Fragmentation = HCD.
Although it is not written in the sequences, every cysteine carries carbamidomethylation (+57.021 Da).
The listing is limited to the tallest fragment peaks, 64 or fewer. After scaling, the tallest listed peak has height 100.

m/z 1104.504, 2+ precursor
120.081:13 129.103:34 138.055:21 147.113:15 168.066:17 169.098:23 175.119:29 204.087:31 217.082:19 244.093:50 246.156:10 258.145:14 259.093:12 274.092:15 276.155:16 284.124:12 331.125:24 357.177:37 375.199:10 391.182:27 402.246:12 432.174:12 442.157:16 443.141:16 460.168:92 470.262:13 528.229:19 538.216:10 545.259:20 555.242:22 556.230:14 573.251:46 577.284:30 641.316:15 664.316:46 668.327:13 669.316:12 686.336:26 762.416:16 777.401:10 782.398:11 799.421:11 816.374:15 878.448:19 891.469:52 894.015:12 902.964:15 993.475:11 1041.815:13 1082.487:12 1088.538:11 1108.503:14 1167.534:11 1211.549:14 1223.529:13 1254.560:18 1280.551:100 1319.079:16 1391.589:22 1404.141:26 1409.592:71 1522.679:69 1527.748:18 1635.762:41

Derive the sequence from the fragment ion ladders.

Precursor (2+) at m/z 1104.504: neutral mass 2206.993 Da.

We read the y series from the C-terminus, starting from water plus a proton (19.018):
y1 147.113: +128.095 = K
y2 276.155: +129.042 = E
y3 391.182: +115.027 = D
y5 577.284: +186.102 = a gap that could be S + V
y6 664.316: +87.032 = S
y7 777.401: +113.085 = L/I
y8 878.448: +101.047 = T
y9 993.475: +115.027 = D
y10 1108.503: +115.028 = D
y11 1223.529: +115.026 = D
y12 1280.551: +57.022 = G
y13 1409.592: +129.041 = E
y14 1522.679: +113.087 = L/I
y15 1635.762: +113.083 = L/I
Step from the last y ion to MH+: 572.24 = residues not identified by this step

b series, read from the N-terminus, starting from a proton (1.007):
b2 217.082: +216.075 = a gap that could be D + T, or E + S
b3 331.125: +114.043 = N
b4 460.168: +129.043 = E
b5 573.251: +113.083 = L/I
b6 686.336: +113.085 = L/I
b7 799.421: +113.085 = L/I

So far the sequence reads <gap 216.075>NELLLEGDDDTLS<gap 186.102>DEK, with masses in place of the unread parts. Each L may be isoleucine.

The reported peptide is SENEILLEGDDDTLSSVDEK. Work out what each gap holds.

- SE: calculated 216.075, observed 216.075
- SV: calculated 186.100, observed 186.102
The whole peptide comes to 2206.996 Da, against 2206.993 measured.

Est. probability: 99%
Peaks accounted for:
129.103	y1-18
147.113	y1
217.082	b2
244.093	int(EN)
258.145	y2-18
276.155	y2
331.125	b3
357.177	int(NEI)
391.182	y3
432.174	a4
442.157	b4-18
443.141	b4-17
460.168	b4
470.262	int(NEIL)
545.259	a5
555.242	b5-18
556.230	b5-17
573.251	b5
577.284	y5
664.316	y6
668.327	b6-18
669.316	b6-17
686.336	b6
777.401	y7
782.398	b7-17
799.421	b7
878.448	y8
993.475	y9
1108.503	y10
1223.529	y11
1280.551	y12
1391.589	y13-18
1409.592	y13
1522.679	y14
1635.762	y15